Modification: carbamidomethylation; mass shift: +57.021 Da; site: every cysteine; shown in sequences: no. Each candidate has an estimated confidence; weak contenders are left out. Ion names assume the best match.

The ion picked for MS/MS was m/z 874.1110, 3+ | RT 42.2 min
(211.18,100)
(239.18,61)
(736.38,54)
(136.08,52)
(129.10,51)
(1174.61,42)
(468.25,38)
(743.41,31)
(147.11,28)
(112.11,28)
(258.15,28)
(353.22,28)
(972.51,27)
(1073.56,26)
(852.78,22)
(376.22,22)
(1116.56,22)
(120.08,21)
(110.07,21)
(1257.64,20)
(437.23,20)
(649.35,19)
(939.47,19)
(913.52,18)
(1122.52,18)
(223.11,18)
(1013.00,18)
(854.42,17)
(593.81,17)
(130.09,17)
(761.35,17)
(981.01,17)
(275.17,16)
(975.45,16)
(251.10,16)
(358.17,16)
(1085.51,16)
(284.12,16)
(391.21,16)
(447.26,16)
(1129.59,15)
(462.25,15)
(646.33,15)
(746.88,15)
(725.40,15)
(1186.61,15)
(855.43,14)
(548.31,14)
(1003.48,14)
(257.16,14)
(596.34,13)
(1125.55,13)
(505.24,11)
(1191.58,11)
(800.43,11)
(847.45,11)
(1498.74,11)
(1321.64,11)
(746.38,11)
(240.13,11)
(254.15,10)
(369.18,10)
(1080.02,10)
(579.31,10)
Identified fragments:
mz,ion
147.11,y1
275.17,y2
376.22,y3
447.26,y4
548.31,y5
649.35,y6
736.38,y7
437.23,y8^2+
972.51,y9
1073.56,y10
1174.61,y11
1321.64,y12
746.38,y14^2+
854.42,y16^2+
939.47,y18^2+
1013.00,y19^2+
1191.58,y22^2+
239.18,b2
353.22,b3
468.25,b4
596.34,b5
743.41,b6
800.43,b7
913.52,b8
1129.59,b10
1186.61,b11
593.81,b11^2+
129.10,y1-H2O
130.09,y1-NH3
257.16,y2-H2O
258.15,y2-NH3
855.43,y8-H2O
1257.64,y12-CH4SO
981.01,y19-CH4SO^2+
579.31,b5-NH3
725.40,b6-H2O
211.18,a2
852.78,p-CH4SO^3+
358.17,internal-NDK
505.24,internal-NDKF
110.07,H immonium
120.08,F immonium
746.88,y14^2+ M+1
Ranked matches:
  [Delta:H(2)C(2)]-VLNDKFGITDGLM[Oxidation]TTVHSTTATQK (90%)
Monoisotopic mass: 2619.3214 Da | Share of listed intensity explained: 74% | Bond coverage: 21 of 23 | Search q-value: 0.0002 | Measured neutral mass: 2619.311 Da

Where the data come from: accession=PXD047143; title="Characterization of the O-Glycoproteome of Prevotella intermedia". Derived from Prevotella intermedia ATCC 25611 = DSM 20706. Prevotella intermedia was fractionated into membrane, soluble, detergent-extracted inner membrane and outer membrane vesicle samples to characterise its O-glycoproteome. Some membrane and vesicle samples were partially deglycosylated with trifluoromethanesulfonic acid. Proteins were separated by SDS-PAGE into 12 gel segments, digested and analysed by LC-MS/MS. Sample conditions: strain: ATCC 25611. The protease used was trypsin. For these measurements the instrument was Orbitrap Fusion Lumos.